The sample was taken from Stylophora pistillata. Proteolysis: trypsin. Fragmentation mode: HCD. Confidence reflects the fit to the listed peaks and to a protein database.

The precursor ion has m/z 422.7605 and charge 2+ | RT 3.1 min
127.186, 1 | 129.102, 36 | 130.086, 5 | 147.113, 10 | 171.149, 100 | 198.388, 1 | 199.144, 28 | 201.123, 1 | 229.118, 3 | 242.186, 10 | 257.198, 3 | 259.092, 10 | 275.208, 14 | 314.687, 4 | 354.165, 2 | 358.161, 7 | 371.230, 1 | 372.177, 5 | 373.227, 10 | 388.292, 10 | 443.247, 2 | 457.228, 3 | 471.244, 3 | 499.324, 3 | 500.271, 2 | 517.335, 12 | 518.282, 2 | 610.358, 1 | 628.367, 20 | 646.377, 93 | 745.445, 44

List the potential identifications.
VVEEIKK 99%

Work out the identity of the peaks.
a2 at 171.15; y5 at 646.38; y6 at 745.45; y1-18 at 129.10; b2 at 199.14; y5-18 at 628.37; y2 at 275.21; y4 at 517.34; y1 at 147.11; int(IK) at 242.19; int(EE) at 259.09; y3 at 388.29; y6^2+ at 373.23; int(VEE) at 358.16; int(EEI) at 372.18; y1-17 at 130.09; y5-18^2+ at 314.69; y4-18 at 499.32; y2-18 at 257.20; int(VEEI) at 471.24; int(VE) at 229.12; b4 at 457.23; int(EEI-18) at 354.17; int(EEIK) at 500.27; int(VE-28) at 201.12; int(EIK) at 371.23

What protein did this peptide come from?
10-formyltetrahydrofolate dehydrogenase (aldh1l1, A0A2B4S6Y0), residues 750 to 756 (shared; other genes: 1).

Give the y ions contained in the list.
y1, y2, y3, y4, y5 and y6.